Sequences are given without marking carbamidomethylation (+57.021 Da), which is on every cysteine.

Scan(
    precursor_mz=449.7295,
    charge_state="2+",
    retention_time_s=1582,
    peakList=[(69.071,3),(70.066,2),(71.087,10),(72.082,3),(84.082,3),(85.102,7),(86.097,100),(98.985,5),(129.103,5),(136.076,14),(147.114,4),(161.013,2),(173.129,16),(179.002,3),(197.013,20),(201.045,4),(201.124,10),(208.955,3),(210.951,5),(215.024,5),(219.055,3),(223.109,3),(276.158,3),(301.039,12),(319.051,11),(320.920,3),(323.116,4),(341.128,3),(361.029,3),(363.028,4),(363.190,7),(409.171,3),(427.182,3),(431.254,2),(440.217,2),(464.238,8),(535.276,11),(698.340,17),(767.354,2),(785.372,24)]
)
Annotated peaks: 147.114 -> y1 +K; 276.158 -> y2 +E; 363.190 -> y3 +S; 464.238 -> y4 +T; 535.276 -> y5 +A; 698.340 -> y6 +Y; 785.372 -> y7 +S; 201.124 -> b2 +IS; 129.103 -> y1-H2O; 173.129 -> a2; 84.082 -> K-NH3 immonium; 86.097 -> L/I immonium; 136.076 -> Y immonium
Leading candidate: ISYATSEK
Estimated confidence: very strong, 99%
Alternatives: none
PTMs: none
Formula: C39H63N9O15
Theoretical neutral mass: 897.4444 Da
Precursor error: +0.1 ppm
Matched intensity: 63%
Bond coverage: 7 of 7
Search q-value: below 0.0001
Neutral mass: 897.444 Da
Order not shown by the fragments: none

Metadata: Digest: trypsin. MS used: Q Exactive.